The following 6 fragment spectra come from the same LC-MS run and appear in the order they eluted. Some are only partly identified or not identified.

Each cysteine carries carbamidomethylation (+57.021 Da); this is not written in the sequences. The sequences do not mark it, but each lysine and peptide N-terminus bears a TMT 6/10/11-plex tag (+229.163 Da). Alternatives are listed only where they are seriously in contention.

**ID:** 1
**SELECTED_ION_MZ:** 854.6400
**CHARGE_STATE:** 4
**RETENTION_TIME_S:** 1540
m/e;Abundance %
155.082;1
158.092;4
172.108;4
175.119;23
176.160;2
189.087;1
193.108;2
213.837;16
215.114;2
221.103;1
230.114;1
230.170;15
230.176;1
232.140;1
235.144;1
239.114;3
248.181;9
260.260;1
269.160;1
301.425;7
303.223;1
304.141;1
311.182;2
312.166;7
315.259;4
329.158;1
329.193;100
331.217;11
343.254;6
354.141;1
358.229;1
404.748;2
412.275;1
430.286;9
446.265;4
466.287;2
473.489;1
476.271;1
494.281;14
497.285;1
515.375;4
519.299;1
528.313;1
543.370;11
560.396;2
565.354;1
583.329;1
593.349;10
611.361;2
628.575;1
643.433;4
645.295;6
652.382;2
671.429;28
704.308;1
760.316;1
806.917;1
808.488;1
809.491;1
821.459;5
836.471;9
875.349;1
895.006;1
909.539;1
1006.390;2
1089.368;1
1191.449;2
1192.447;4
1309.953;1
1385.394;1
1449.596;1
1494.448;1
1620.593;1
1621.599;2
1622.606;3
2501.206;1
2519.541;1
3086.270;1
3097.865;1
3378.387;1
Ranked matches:
1. LSLQHTQQN(deam)ADGQEDGESERNSDGSGDPGR selected as M+1 - 30%
2. LSLQHTQQNADGQEDGESERN(deam)SDGSGDPGR selected as M+1 - 25%
3. LSLQHTQQNADGQEDGESERNSDGSGDPGR selected as M+2 - 25%
4. LSLQHTQQNADGQ(deam)EDGESERNSDGSGDPGR selected as M+1 - 10%
Peak labels, assuming the first:
- y1, 175.119
- y2, 232.140
- y3, 329.193
- y7, 645.295
- y8, 760.316
- b1, 343.254
- b2, 430.286
- b3, 543.370
- b4, 671.429
- b5, 808.488
- b5++, 404.748
- b6, 909.539
- b7++, 519.299
- b8++, 583.329
- y1-NH3, 158.092
- y2-NH3, 215.114
- y3-H2O, 311.182
- y3-NH3, 312.166
- b2-H2O, 412.275
- b6-H2O++, 446.265
- a1, 315.259
- a3, 515.375
- a4, 643.433
- internal PG, 155.082
- internal HT-H2O, 221.103
- internal TQ, 230.114
- internal HT, 239.114
- intact tag, 230.170
- b5 isotope, 809.491

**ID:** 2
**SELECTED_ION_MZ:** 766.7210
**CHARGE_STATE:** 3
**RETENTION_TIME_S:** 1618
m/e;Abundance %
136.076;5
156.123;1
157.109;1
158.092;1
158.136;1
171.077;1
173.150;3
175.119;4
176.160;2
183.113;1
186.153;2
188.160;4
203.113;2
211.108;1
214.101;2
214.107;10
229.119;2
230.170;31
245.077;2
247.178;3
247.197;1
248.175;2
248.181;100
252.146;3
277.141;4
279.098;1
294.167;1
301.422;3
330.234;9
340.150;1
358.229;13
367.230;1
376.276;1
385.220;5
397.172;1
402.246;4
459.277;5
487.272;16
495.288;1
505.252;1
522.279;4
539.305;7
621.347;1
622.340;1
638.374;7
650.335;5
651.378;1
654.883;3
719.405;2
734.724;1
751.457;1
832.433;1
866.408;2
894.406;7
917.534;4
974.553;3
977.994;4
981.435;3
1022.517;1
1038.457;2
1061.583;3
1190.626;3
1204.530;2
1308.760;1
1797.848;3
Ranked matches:
1. SRGTPSGTQSSREYDGNIR selected as M+1 - 80%
2. other - 20%
Peak labels:
- y1, 175.119
- y3, 402.246
- y4, 459.277
- y7, 866.408
- y8, 1022.517
- b8++, 487.272
- y1-H2O, 157.109
- y1-NH3, 158.092
- y3-NH3, 385.220
- Y immonium, 136.076
- intact tag, 230.170

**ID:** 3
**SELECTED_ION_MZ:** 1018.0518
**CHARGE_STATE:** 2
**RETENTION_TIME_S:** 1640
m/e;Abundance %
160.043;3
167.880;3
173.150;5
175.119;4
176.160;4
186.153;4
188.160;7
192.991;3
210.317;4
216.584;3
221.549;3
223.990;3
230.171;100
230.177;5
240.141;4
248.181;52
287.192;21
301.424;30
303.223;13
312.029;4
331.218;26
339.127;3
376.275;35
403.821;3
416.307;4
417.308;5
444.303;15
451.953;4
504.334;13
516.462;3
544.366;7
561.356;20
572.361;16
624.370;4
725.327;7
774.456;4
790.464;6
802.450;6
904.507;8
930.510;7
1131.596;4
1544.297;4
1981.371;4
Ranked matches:
1. TLQTEQEANTQGQK selected as M+1 - 99%
Peak labels:
- y1, 376.275
- y2, 504.334
- y3, 561.356
- y5, 790.464
- y6, 904.507
- b1, 331.218
- b2, 444.303
- b3, 572.361
- b5, 802.450
- b6, 930.510
- a1, 303.223
- a2, 416.307
- a3, 544.366
- a5, 774.456
- intact tag, 230.171

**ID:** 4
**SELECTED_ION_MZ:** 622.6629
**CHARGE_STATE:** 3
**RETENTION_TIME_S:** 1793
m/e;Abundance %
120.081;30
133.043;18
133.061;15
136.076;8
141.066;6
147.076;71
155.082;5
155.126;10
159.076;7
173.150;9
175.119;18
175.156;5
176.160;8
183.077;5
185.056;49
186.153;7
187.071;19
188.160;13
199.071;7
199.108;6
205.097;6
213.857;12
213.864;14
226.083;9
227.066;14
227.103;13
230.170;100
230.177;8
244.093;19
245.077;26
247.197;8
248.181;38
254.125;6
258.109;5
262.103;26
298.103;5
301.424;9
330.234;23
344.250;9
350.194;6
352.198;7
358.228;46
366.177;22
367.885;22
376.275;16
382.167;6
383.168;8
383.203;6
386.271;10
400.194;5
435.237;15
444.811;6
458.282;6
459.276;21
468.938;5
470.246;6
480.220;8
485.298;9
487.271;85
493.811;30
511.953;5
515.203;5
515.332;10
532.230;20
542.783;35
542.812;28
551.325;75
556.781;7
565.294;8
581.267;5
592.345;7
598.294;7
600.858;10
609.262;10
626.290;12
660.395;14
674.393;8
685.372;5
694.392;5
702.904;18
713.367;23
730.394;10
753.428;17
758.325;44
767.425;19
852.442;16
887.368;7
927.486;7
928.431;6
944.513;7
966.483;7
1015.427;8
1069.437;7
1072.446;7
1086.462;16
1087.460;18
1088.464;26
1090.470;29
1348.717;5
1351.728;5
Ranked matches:
1. RKQN(deam)DVFGEADQ - 65%
2. RKQ(deam)NDVFGEADQ - 35%
Peak labels, assuming the first:
- y1, 147.076
- y2, 262.103
- b1, 386.271
- b4++, 493.811
- b5++, 551.325
- b6++, 600.858
- b7++, 674.393
- b8++, 702.904
- b9++, 767.425
- y2-H2O, 244.093
- y2-NH3, 245.077
- b4-NH3++, 485.298
- b5-NH3++, 542.812
- b6-NH3++, 592.345
- b8-NH3++, 694.392
- internal GEA, 258.109
- F immonium, 120.081
- intact tag, 230.170

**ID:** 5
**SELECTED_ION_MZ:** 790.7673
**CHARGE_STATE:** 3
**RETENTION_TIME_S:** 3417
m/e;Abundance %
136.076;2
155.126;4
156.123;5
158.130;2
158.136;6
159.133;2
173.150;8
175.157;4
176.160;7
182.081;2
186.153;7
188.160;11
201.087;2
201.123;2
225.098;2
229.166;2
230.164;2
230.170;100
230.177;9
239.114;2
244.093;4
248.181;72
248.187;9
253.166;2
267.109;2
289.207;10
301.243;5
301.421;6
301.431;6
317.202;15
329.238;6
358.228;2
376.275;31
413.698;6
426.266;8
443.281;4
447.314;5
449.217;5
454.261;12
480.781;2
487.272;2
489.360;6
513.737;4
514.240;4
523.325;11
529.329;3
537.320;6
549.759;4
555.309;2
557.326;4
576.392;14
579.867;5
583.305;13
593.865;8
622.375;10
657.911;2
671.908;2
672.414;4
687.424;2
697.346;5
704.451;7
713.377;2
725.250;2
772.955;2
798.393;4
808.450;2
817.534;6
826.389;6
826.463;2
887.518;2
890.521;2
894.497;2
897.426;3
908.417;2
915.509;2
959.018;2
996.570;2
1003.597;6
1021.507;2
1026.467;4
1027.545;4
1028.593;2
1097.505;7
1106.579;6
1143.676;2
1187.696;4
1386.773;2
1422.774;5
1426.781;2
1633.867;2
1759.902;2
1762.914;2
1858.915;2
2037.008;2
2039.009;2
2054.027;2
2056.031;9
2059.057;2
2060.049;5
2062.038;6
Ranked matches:
1. SHENEAEALRGEIQSLK selected as M+1 - 90%
Peak labels:
- y1, 376.275
- y2, 489.360
- y3, 576.392
- y4, 704.451
- y5, 817.534
- y7, 1003.597
- y10++, 672.414
- b1, 317.202
- b2, 454.261
- b3, 583.305
- b4, 697.346
- b5, 826.389
- b5++, 413.698
- b6, 897.426
- b6++, 449.217
- b7, 1026.467
- b7++, 513.737
- b8, 1097.505
- y4-NH3, 687.424
- a1, 289.207
- a2, 426.266
- a3, 555.309
- a5, 798.393
- intact tag, 230.170
- b7++ isotope, 514.240

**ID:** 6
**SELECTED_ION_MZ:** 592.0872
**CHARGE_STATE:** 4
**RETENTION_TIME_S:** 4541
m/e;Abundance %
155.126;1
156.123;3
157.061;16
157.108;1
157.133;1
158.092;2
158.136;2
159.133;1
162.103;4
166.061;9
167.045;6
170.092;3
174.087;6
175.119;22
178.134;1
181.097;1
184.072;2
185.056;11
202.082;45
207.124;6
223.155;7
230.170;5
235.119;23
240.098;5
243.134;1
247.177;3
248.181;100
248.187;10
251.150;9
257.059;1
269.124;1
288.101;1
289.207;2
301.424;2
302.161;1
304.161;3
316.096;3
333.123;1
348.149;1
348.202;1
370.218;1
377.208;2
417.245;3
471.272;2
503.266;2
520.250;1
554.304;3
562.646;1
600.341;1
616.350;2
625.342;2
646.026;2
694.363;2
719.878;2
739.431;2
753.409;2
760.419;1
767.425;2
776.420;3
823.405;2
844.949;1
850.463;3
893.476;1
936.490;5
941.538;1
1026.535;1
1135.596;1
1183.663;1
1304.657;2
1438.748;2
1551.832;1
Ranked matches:
1. GLRYHPIDIETSVSRVHR selected as M+1 - 45%
2. other - 55%
Peak labels:
- y1, 175.119
- y8, 941.538
- y8++, 471.272
- y10, 1183.663
- y1-H2O, 157.108
- y1-NH3, 158.092
- intact tag, 230.170

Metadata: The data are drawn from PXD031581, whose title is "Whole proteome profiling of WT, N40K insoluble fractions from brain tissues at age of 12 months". Species: Mus musculus. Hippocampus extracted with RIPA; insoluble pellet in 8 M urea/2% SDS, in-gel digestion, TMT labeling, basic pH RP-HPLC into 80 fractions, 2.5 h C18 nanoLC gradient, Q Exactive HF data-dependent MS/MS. Sample conditions: run type: fraction series; material: hippocampus; time: 12 months of age; extract: RIPA-insoluble fraction (8 M urea, 2% SDS); tmt mix: wild type and N40K transgenic; fraction: 33. Proteins were digested with trypsin. The measurements used Q Exactive HF as the mass spectrometer and HCD for fragmentation.